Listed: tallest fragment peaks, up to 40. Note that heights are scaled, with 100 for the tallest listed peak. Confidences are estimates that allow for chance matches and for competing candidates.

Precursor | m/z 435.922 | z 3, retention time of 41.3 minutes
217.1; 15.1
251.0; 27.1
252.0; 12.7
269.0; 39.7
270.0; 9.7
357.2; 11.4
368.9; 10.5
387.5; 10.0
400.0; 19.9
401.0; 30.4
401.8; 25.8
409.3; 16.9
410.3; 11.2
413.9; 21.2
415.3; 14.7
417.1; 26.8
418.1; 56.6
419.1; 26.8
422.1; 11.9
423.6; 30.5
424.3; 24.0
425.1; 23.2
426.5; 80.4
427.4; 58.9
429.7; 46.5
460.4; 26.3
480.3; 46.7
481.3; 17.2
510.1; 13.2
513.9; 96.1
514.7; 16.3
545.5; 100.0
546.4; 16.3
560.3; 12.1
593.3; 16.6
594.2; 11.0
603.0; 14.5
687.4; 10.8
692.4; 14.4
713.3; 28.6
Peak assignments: y4 at 480.3, y5 at 593.3, y6 at 692.4, y8²⁺ at 460.4, y9²⁺ at 510.1, y10²⁺ at 545.5, y11²⁺ at 603.0, b2 at 217.1, b7 at 713.3, b7²⁺ at 357.2, b8²⁺ at 413.9, y4 13C at 481.3
Ranked matches:
#1 TDAVVQVIPHVK: 99%
Monoisotopic mass: 1304.7452 Da
Backbone bonds with an ion: 7 of 11
Residues whose order the peaks leave open: V5-Q6, P9-K12

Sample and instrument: enzyme=trypsin. Fragmentation by CID. Fragment m/z values are accurate only to about 0.5.